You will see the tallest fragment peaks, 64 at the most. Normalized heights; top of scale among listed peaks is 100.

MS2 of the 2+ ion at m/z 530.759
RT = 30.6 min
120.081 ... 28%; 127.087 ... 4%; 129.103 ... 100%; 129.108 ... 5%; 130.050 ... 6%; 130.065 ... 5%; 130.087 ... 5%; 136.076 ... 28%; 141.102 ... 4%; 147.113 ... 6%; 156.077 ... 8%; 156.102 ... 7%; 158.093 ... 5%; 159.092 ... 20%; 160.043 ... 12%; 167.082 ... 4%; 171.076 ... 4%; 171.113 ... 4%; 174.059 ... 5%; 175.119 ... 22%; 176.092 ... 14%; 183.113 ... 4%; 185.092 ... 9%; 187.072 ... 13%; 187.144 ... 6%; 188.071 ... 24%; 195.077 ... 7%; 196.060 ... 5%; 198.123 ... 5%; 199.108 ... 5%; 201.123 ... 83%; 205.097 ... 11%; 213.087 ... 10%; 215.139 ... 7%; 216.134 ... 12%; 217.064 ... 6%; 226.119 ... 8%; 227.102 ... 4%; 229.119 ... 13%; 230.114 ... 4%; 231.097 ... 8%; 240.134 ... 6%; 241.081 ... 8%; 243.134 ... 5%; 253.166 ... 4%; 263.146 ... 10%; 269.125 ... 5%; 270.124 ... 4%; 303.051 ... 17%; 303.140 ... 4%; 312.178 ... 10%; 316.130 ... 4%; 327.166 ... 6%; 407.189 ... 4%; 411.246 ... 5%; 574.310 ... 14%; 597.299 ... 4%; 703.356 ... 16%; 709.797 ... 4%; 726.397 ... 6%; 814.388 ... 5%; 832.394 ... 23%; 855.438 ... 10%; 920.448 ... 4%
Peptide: DIEEYVHR
Est. probability: 99%
Termini: one end was not made by the enzyme
Assignments:
m/z 175.119: y1+ +R
m/z 312.178: y2+ +H
m/z 411.246: y3+ +V
m/z 574.310: y4+ +Y
m/z 703.356: y5+ +E
m/z 832.394: y6+ +E
m/z 229.119: b2+ +DI
m/z 158.093: y1-NH3+
m/z 814.388: y6-H2O+
m/z 201.123: a2+
m/z 136.076: imm(Y)

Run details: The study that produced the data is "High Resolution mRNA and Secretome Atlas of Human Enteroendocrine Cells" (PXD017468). Sample organism: Homo sapiens. Sample conditions: material: organoid conditioned medium; treatment: forskolin; dose: 10 µM; time: 24 h secretion after 5 days differentiation; extract: 10 kDa filtrate, endogenous peptides. Proteins were subjected to digestion with trypsin. Instrument: Q Exactive HF; fragmentation: HCD.